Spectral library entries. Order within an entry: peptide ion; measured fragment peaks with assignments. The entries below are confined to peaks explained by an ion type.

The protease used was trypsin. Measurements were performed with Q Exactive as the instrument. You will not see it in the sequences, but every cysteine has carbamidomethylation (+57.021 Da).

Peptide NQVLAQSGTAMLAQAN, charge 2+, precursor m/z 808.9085
133.061 <30> <y1>; 187.071 <18> <y2-NH3>; 204.098 <26> <y2>; 226.083 <18> <b2-NH3>; 243.109 <81> <b2>; 271.140 <9> <AQA internal>
313.188 <16> <LAQ internal>; 314.146 <21> <y3-H2O>; 315.131 <11> <y3-NH3>; 325.151 <15> <b3-NH3>; 332.156 <10> <y3>; 342.178 <100> <b3>
455.263 <25> <b4>; 526.298 <10> <b5>; 654.360 <11> <b6>; 881.452 <15> <b9-H2O>; 952.488 <17> <b10-H2O>; 970.496 <34> <b10>
1101.536 <12> <b11>
Assignment confidence: 99%